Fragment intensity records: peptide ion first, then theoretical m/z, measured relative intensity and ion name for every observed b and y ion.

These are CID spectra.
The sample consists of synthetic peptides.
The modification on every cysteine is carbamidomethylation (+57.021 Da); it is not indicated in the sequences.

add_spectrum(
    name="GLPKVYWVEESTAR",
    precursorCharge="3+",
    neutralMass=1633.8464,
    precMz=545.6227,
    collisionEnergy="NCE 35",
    mz_values=[732.88, 489.24, 472.27, 692.32, 536.79, 601.32, 563.28, 434.24, 346.66, 844.47, 644.83, 943.54, 396.26, 422.74, 695.36, 246.16, 658.39, 171.11, 495.33, 730.87, 175.12, 282.14, 791.39, 620.30, 684.35, 1072.58, 570.77],
    intensity_values=[1.00, 0.92, 0.87, 0.82, 0.63, 0.55, 0.50, 0.47, 0.41, 0.33, 0.31, 0.26, 0.18, 0.13, 0.12, 0.11, 0.09, 0.06, 0.05, 0.05, 0.03, 0.03, 0.03, 0.02, 0.02, 0.02, 0.01],
    assignment=["y12++", "y8++", "b8++", "y6", "b9++", "b10++", "y5", "y4", "y6++", "b7", "b11++", "b8", "b4", "b7++", "b12++", "y2", "b6", "b2", "b5", "b13++", "y1", "y5++", "y7", "y10++", "y11++", "b9", "y9++"]
)

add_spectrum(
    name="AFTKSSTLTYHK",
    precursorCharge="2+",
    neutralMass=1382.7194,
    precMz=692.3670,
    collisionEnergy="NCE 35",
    mz_values=[936.48, 583.31, 937.50, 619.31, 661.37, 849.45, 548.28, 1100.56, 1064.57, 532.79, 535.29, 656.85, 762.41, 284.17, 1237.62, 447.24, 1165.62, 320.16, 836.45, 219.11, 448.26, 622.32, 723.37, 469.25, 550.78],
    intensity_values=[1.00, 0.56, 0.45, 0.36, 0.31, 0.29, 0.19, 0.19, 0.16, 0.13, 0.12, 0.12, 0.12, 0.11, 0.10, 0.09, 0.09, 0.08, 0.07, 0.04, 0.04, 0.04, 0.04, 0.02, 0.02],
    assignment=["y8", "y10++", "b9", "b11++", "y5", "y7", "y4", "b10", "y9", "y9++", "b5", "y11++", "y6", "y2", "b11", "y3", "y10", "b3", "b8", "b2", "b4", "b6", "b7", "b9++", "b10++"]
)

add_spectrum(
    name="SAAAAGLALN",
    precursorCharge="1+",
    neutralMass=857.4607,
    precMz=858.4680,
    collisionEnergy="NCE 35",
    mz_values=[726.41, 613.33, 542.29, 629.36, 558.32, 700.40, 487.29, 301.15, 429.21, 430.27],
    intensity_values=[1.00, 0.60, 0.23, 0.21, 0.08, 0.05, 0.04, 0.02, 0.02, 0.01],
    assignment=["b9", "b8", "b7", "y7", "y6", "y8", "y5", "b4", "b6", "y4"]
)

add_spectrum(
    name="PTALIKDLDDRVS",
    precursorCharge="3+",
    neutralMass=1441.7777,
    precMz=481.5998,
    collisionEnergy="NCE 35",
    mz_values=[622.85, 673.37, 587.33, 624.41, 669.37, 591.27, 819.38, 530.79, 383.23, 361.22, 476.25, 370.22, 704.36, 199.11, 496.31, 426.76, 181.11, 270.14, 474.24, 410.20, 541.79, 619.84, 947.48, 352.68, 739.43],
    intensity_values=[1.00, 0.67, 0.21, 0.20, 0.17, 0.16, 0.14, 0.11, 0.10, 0.08, 0.08, 0.07, 0.07, 0.06, 0.06, 0.05, 0.03, 0.03, 0.03, 0.02, 0.02, 0.02, 0.02, 0.01, 0.01],
    assignment=["y11++", "y12++", "y10++", "b6", "b12++", "y5", "y7", "y9++", "b4", "y3", "y4", "b7++", "y6", "b2", "b5", "b8++", "y3++", "b3", "y8++", "y7++", "b10++", "b11++", "y8", "y6++", "b7"]
)

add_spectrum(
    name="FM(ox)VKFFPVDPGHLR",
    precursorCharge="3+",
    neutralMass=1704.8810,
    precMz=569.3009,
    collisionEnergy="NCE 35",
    mz_values=[579.34, 290.17, 694.36, 816.41, 457.24, 1127.56, 445.75, 482.28, 397.22, 641.32, 706.40, 506.77, 347.69, 394.18, 425.26, 766.39, 1012.53, 288.20, 295.11, 779.91, 213.13, 519.28, 656.86, 793.43, 890.48, 175.12, 408.71, 669.34, 522.27, 564.28, 592.81, 612.81, 709.85, 241.65, 261.64, 335.18],
    intensity_values=[1.00, 0.91, 0.43, 0.32, 0.29, 0.28, 0.27, 0.24, 0.22, 0.17, 0.17, 0.15, 0.14, 0.11, 0.11, 0.10, 0.09, 0.08, 0.08, 0.07, 0.06, 0.06, 0.06, 0.06, 0.06, 0.05, 0.05, 0.05, 0.04, 0.03, 0.03, 0.03, 0.03, 0.02, 0.02, 0.01],
    assignment=["y5", "y5++", "y6", "b6", "b7++", "b9", "y8++", "y4", "y7++", "b11++", "y12++", "b8++", "y6++", "b3", "y3", "b13++", "b8", "y2", "b2", "y13++", "y3++", "y9++", "y11++", "y7", "y8", "y1", "b6++", "b5", "b4", "b9++", "y10++", "b10++", "b12++", "y4++", "b4++", "b5++"]
)

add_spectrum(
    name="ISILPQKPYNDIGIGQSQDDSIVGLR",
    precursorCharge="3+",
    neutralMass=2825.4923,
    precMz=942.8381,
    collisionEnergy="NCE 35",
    mz_values=[1200.61, 1089.55, 1274.63, 1241.64, 722.87, 1002.52, 869.48, 874.46, 1382.77, 1192.11, 345.22, 444.29, 913.00, 1326.70, 776.94, 720.40, 1444.74, 1024.01, 1217.61, 427.29, 644.41, 759.44, 1552.87, 637.82, 694.36, 779.42, 1269.68, 1092.05, 1257.15, 780.50, 977.03, 1439.79, 635.35, 1034.54, 314.21, 557.38, 805.45, 1135.57, 652.40, 1313.70, 609.31, 691.89, 893.95, 1040.61, 1088.06, 1154.66, 545.28, 877.55, 1387.72, 1609.89, 836.93],
    intensity_values=[1.00, 0.45, 0.42, 0.39, 0.29, 0.23, 0.21, 0.21, 0.20, 0.19, 0.17, 0.17, 0.17, 0.17, 0.15, 0.13, 0.13, 0.11, 0.11, 0.10, 0.10, 0.10, 0.10, 0.09, 0.09, 0.09, 0.09, 0.08, 0.08, 0.07, 0.07, 0.07, 0.06, 0.06, 0.05, 0.05, 0.05, 0.05, 0.04, 0.04, 0.03, 0.03, 0.03, 0.03, 0.03, 0.03, 0.02, 0.02, 0.02, 0.02, 0.01],
    assignment=["y22++", "y10", "y12", "b23++", "y14++", "y9", "b16++", "y8", "b12", "b22++", "y3", "y4", "b17++", "b25++", "b14++", "b13++", "y14", "y19++", "y11", "b4", "y6", "y7", "b14", "y12++", "y13++", "y15++", "b11", "b20++", "y23++", "b7", "b18++", "b13", "b11++", "b19++", "b3", "y5", "b15++", "b21++", "b6", "y24++", "y11++", "b12++", "y17++", "b9", "y20++", "b10", "y10++", "b8", "y13", "b15", "y16++"]
)

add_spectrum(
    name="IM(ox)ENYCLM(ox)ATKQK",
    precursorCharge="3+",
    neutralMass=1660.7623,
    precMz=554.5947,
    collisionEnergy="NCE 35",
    mz_values=[701.33, 774.85, 636.81, 261.13, 504.31, 575.35, 722.39, 418.24, 498.25, 361.70, 390.17, 667.28, 827.31, 835.47, 940.39, 275.17, 403.27, 758.34],
    intensity_values=[1.00, 0.59, 0.12, 0.06, 0.05, 0.04, 0.04, 0.03, 0.03, 0.02, 0.02, 0.02, 0.02, 0.02, 0.02, 0.01, 0.01, 0.01],
    assignment=["y11++", "y12++", "y10++", "b2", "y4", "y5", "y6", "y7++", "y8++", "y6++", "b3", "b5", "b6", "y7", "b7", "y2", "y3", "b12++"]
)

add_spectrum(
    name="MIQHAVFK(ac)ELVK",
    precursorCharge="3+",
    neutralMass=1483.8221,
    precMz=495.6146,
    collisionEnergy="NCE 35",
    mz_values=[677.40, 620.86, 805.48, 403.24, 658.41, 563.79, 669.87, 680.35, 340.68, 245.13, 620.33, 488.31, 556.83, 581.29, 452.78, 246.18, 291.15, 414.22, 904.55, 359.27, 329.71, 510.25, 827.42, 975.59, 147.11, 255.63, 373.19, 1126.57],
    intensity_values=[1.00, 0.94, 0.48, 0.24, 0.23, 0.21, 0.17, 0.16, 0.14, 0.13, 0.13, 0.11, 0.11, 0.09, 0.08, 0.06, 0.05, 0.05, 0.05, 0.04, 0.03, 0.03, 0.03, 0.03, 0.02, 0.02, 0.01, 0.01],
    assignment=["y11++", "y10++", "y6", "y6++", "y5", "b9++", "b11++", "b6", "b6++", "b2", "b10++", "y4", "y9++", "b5", "y7++", "y2", "b5++", "b7++", "y7", "y3", "y5++", "b4", "b7", "y8", "y1", "b4++", "b3", "b9"]
)

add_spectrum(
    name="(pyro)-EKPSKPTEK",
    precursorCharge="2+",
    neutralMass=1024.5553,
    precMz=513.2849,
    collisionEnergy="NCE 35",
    mz_values=[786.44, 240.13, 393.72, 474.26, 879.46, 552.31, 602.35, 689.38, 424.22, 440.23, 457.77, 337.19, 750.41, 325.19, 147.11, 212.61, 276.16, 375.71, 377.20, 649.37, 301.68],
    intensity_values=[1.00, 0.38, 0.38, 0.37, 0.24, 0.17, 0.08, 0.07, 0.06, 0.05, 0.05, 0.04, 0.04, 0.03, 0.02, 0.02, 0.02, 0.02, 0.02, 0.02, 0.01],
    assignment=["y7", "b2", "y7++", "y4", "b8", "b5", "y5", "y6", "b4", "b8++", "y8++", "b3", "b7", "b6++", "y1", "b4++", "y2", "b7++", "y3", "b6", "y5++"]
)

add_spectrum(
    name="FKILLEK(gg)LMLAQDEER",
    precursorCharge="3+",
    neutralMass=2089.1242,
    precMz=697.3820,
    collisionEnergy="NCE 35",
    mz_values=[747.33, 672.41, 907.99, 860.41, 615.42, 676.29, 851.45, 744.47, 548.23, 550.35, 673.84, 502.34, 771.96, 991.45, 794.90, 893.99, 738.36, 389.25, 276.17, 496.23, 829.47, 958.51, 433.20, 304.16, 1104.54, 707.93, 1099.69, 552.77, 972.04, 986.60, 372.74, 374.17, 1230.73, 430.71, 338.65, 493.81, 217.11, 1343.81, 1414.85, 251.67],
    intensity_values=[1.00, 0.92, 0.84, 0.82, 0.74, 0.74, 0.38, 0.37, 0.36, 0.28, 0.28, 0.27, 0.25, 0.25, 0.24, 0.20, 0.19, 0.16, 0.15, 0.14, 0.14, 0.14, 0.12, 0.11, 0.11, 0.10, 0.10, 0.09, 0.09, 0.09, 0.08, 0.07, 0.07, 0.06, 0.04, 0.04, 0.03, 0.02, 0.02, 0.01],
    assignment=["y6", "b10++", "y14++", "y7", "b5", "y5", "y13++", "b6", "y4", "b8++", "y10++", "b4", "b12++", "y8", "y12++", "b14++", "y11++", "b3", "b2", "y8++", "b13++", "b15++", "y3", "y2", "y9", "b11++", "b8", "y9++", "y15++", "b7", "b6++", "y6++", "b9", "y7++", "y5++", "b7++", "y3++", "b10", "b11", "b4++"]
)

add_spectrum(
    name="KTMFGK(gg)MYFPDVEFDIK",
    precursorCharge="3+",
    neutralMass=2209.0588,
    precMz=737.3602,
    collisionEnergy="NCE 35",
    mz_values=[962.48, 624.80, 481.75, 975.94, 555.28, 673.33, 1248.59, 990.97, 702.33, 925.45, 1109.55, 551.26, 918.43, 865.43, 938.46, 1101.52, 508.26, 750.40, 651.33, 844.89, 260.20, 807.42, 565.28, 1041.49, 780.37, 522.29, 823.40, 851.91, 1032.48, 469.73, 1272.61, 283.14, 375.22, 361.19, 404.21, 1345.64, 254.63, 326.17, 433.22, 1403.66, 230.15, 375.71, 730.84],
    intensity_values=[1.00, 0.87, 0.31, 0.30, 0.24, 0.19, 0.19, 0.18, 0.17, 0.17, 0.17, 0.14, 0.14, 0.13, 0.13, 0.13, 0.12, 0.12, 0.11, 0.11, 0.10, 0.10, 0.09, 0.09, 0.08, 0.07, 0.07, 0.07, 0.07, 0.06, 0.05, 0.04, 0.04, 0.03, 0.03, 0.03, 0.02, 0.02, 0.02, 0.02, 0.01, 0.01, 0.01],
    assignment=["y8", "b9++", "y8++", "b15++", "y9++", "b10++", "b9", "y15++", "y11++", "y14++", "y9", "b8++", "b14++", "y7", "b7", "b8", "b4", "y6", "y5", "b13++", "y2", "b6", "b5", "y16++", "b12++", "y4", "y12++", "y13++", "b16++", "b7++", "y10", "b5++", "y3", "b3", "b6++", "b10", "b4++", "y5++", "y7++", "y11", "b2", "y6++", "b11++"]
)

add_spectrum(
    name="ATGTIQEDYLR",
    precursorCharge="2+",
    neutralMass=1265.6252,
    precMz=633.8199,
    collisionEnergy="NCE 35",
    mz_values=[823.39, 695.34, 936.48, 547.78, 566.29, 1094.55, 598.30, 451.27, 444.25, 288.20, 572.30, 331.16, 519.27, 468.74, 1037.53, 1092.52, 816.37, 979.44, 701.35, 412.20],
    intensity_values=[1.00, 0.46, 0.32, 0.23, 0.20, 0.20, 0.19, 0.16, 0.11, 0.10, 0.09, 0.08, 0.08, 0.07, 0.07, 0.07, 0.06, 0.05, 0.04, 0.03],
    assignment=["y6", "y5", "y7", "y9++", "y4", "y9", "y10++", "y3", "b5", "y2", "b6", "b4", "y8++", "y7++", "y8", "b10", "b8", "b9", "b7", "y6++"]
)

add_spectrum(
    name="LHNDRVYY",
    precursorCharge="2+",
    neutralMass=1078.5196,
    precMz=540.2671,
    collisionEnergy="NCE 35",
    mz_values=[483.73, 449.73, 829.38, 251.15, 735.39, 368.20, 345.14, 715.34, 898.45, 600.31, 480.22, 636.32, 182.08, 318.66, 365.19, 966.44],
    intensity_values=[1.00, 0.97, 0.90, 0.47, 0.18, 0.14, 0.11, 0.10, 0.09, 0.07, 0.05, 0.04, 0.03, 0.03, 0.03, 0.01],
    assignment=["y7++", "b7++", "y6", "b2", "b6", "b6++", "y2", "y5", "b7", "y4", "b4", "b5", "y1", "b5++", "b3", "y7"]
)

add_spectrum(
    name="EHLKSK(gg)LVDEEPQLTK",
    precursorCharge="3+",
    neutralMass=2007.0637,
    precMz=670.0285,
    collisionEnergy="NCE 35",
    mz_values=[959.47, 871.49, 586.36, 1058.54, 844.44, 525.31, 715.40, 750.90, 814.95, 582.82, 711.86, 475.77, 267.11, 880.96, 931.49, 380.19, 529.77, 647.34, 1171.62, 248.16, 361.24, 508.29, 950.54, 489.30, 824.42, 245.16, 293.68, 419.23, 480.24, 707.38, 760.39, 837.46, 1049.61, 298.16, 358.20, 422.72],
    intensity_values=[1.00, 0.69, 0.67, 0.31, 0.29, 0.25, 0.21, 0.18, 0.18, 0.16, 0.14, 0.11, 0.10, 0.10, 0.09, 0.08, 0.08, 0.07, 0.07, 0.06, 0.05, 0.04, 0.04, 0.03, 0.03, 0.02, 0.02, 0.02, 0.02, 0.02, 0.02, 0.02, 0.02, 0.01, 0.01, 0.01],
    assignment=["y8", "y14++", "y5", "y9", "y7", "b8++", "y6", "y12++", "y13++", "b9++", "b11++", "b7++", "b2", "b14++", "b15++", "b3", "y9++", "b10++", "y10", "y2", "y3", "b4", "b7", "y4", "b13++", "y4++", "y5++", "b6++", "y8++", "y11++", "b12++", "b6", "b8", "b5++", "y6++", "y7++"]
)